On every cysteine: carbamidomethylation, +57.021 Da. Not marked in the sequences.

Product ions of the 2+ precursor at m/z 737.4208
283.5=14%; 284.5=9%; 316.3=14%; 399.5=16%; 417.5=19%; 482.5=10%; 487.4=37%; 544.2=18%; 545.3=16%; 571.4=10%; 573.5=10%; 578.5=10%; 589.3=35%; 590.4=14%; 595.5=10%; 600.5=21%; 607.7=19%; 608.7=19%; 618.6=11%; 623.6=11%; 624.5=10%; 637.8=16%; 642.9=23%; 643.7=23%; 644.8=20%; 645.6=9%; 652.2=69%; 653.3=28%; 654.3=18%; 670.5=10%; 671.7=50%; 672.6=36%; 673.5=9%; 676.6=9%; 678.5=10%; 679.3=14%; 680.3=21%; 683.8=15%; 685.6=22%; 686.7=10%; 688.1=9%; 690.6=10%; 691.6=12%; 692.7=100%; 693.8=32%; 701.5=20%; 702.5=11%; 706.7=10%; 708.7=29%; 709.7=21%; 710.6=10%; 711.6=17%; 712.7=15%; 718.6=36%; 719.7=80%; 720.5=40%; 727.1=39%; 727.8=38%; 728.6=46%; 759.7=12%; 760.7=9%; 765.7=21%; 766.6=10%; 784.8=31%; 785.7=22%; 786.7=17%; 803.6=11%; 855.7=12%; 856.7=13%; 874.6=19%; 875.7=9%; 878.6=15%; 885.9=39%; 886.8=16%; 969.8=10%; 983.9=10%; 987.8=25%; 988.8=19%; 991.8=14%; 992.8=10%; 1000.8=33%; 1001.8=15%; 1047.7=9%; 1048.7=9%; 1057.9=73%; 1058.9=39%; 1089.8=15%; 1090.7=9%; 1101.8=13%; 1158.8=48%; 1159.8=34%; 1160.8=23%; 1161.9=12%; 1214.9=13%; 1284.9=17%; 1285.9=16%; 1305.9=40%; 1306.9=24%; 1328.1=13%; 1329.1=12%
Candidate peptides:
  PAFTGDTIALNIIK (prob. 99%)
Modifications: none | Formula: C68H112N16O20 | Mass error: +2.1 ppm | Cleavages seen: 12 of 13 | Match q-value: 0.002 | Protein match: Fibulin-2 (FBLN2, P98095) | Neutral mass: 1472.827 Da | Peptide ends: one end was not made by the enzyme | Order not fixed by the main ion series: P1-A2
Labelled peaks: 487.4 = y4, 600.5 = y5, 671.7 = y6, 784.8 = y7, 885.9 = y8, 1000.8 = y9, 1057.9 = y10, 1158.8 = y11, 1305.9 = y12, 316.3 = b3, 417.5 = b4, 589.3 = b6, 690.6 = b7, 803.6 = b8, 874.6 = b9, 987.8 = b10, 1101.8 = b11, 1214.9 = b12, 1328.1 = b13, 399.5 = b4-H2O, 571.4 = b6-H2O, 856.7 = b9-H2O, 969.8 = b10-H2O, 728.6 = parent-H2O++, 590.4 = b6 13C, 875.7 = b9 13C, 886.8 = y8 13C, 988.8 = b10 13C, 1001.8 = y9 13C, 1058.9 = y10 13C, 1159.8 = y11 13C, 1306.9 = y12 13C, 1329.1 = b13 13C

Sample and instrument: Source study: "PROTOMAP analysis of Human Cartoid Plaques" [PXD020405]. Biological source: Homo sapiens. The protease here was trypsin. Fragmentation by CID. MS2 resolution: low (0.5 m/z tolerance).